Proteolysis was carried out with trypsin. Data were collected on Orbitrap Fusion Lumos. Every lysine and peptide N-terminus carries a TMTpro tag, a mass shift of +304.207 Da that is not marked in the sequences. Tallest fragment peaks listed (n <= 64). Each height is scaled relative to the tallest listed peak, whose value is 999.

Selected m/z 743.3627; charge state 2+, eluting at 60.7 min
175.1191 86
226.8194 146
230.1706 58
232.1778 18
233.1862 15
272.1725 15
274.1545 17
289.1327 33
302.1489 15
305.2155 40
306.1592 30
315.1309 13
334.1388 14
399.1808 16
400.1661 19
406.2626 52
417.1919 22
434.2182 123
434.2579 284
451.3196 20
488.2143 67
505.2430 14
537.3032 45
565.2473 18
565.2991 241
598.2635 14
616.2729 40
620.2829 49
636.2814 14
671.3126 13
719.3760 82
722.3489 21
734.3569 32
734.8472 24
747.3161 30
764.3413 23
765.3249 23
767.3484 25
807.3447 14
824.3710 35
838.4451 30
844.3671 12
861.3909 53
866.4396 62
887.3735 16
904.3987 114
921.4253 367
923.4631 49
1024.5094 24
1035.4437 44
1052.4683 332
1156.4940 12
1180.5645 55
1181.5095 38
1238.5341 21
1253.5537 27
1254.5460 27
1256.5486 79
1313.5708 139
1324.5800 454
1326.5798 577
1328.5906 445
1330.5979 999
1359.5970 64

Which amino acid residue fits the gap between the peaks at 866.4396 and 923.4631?
The difference is 57.0235, which corresponds to glycine (G), residue mass 57.0215.

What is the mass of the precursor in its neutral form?
A neutral mass of 1484.711 Da follows from (m/z − 1.00728) × 2.

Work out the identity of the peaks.
y1 at 175.12, y2-NH3 at 289.13, int. PGF at 302.15, cleaved tag at 305.22, y2 at 306.16, int. GEQ at 315.13, int. FGE at 334.14, a1 at 406.26, y3-NH3 at 417.19, y3 at 434.22, b1 at 434.26, int. PGFGE at 488.21, a2 at 537.30, b2 at 565.30, int. PGFGEQ at 616.27, y5 at 620.28, b4 at 719.38, precursor-H2O(2+) at 734.36, precursor-NH3(2+) at 734.85, y6 at 767.35, y7-NH3 at 807.34, y7 at 824.37, a5 at 838.45, b5 at 866.44, y8-NH3 at 904.40, y8 at 921.43, b6 at 923.46, y9-NH3 at 1035.44, y9 at 1052.47, b8 at 1180.56

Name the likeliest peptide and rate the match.
EMPGFGEQMR
Confidence in the match: 99%

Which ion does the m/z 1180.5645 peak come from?
Peak m/z 1180.5645 -> b8: the first 8 residues (EMPGFGEQ), charge 1+.

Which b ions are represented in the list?
b1, b2, b4, b5, b6 and b8.

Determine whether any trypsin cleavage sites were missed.
Missed cleavages: none.

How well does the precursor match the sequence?
Against the calculated m/z of 743.3611, the error is +2.1 ppm.